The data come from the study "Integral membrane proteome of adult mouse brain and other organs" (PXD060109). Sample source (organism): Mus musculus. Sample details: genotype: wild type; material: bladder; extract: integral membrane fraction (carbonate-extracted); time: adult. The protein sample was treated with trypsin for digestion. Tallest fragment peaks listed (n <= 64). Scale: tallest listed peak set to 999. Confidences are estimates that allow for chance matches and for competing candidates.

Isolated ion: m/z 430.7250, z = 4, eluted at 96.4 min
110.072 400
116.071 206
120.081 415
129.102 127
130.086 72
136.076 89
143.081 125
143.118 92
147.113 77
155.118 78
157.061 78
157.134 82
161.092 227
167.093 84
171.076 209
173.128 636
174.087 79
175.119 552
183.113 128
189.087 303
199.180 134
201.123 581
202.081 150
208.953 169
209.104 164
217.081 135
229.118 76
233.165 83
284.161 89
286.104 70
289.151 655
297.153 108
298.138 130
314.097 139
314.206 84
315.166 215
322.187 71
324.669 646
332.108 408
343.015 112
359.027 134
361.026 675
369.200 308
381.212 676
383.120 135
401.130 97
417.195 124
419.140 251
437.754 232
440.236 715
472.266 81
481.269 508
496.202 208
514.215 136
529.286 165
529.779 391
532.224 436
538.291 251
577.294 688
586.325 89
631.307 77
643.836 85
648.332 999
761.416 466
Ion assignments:
648.332  y5
440.236  y3
577.294  y4
381.212  y6++
289.151  y4++
324.669  y5++
173.128  a2
201.123  b2
175.119  y1
481.269  y8++
761.416  y6
532.224  b5
332.108  int(TDD)
110.072  immonium H
529.779  y9-NH3++
369.200  y2
189.087  int(ST)
419.140  int(STDD)
538.291  y9++
437.754  y7++
161.092  int(ST-CO)
315.166  int(LNS)
171.076  int(ST-H2O)
529.286  y9-H2O++
209.104  int(AH)
202.081  int(NS)
314.097  int(TDD-H2O)
514.215  b5-H2O
217.081  int(TD)
183.113  b2-H2O
417.195  b4
297.153  int(LNS-H2O)
284.161  b3-H2O
586.325  y10-NH3++
643.836  y11-NH3++
314.206  int(SLI)
472.266  y8-H2O++
174.087  int(NS-CO)
631.307  y5-NH3
229.118  int(DL)
322.187  int(IAH)
Sequences that fit:
* LSTDDLNSLIAHAH(+57.02)R (prob. 90%)
PTMs: carbamidomethylation on H14 | Chemical formula: C72H118N24O25 | Error: +0.5 ppm | Matched intensity: 79% | Bond coverage: 12 of 14 | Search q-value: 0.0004 | Protein: MICOS complex subunit Mic60 (Immt, Q8CAQ8) | Observed mass: 1718.871 Da | Order not fixed by the main ion series: L1-S2, T3-D4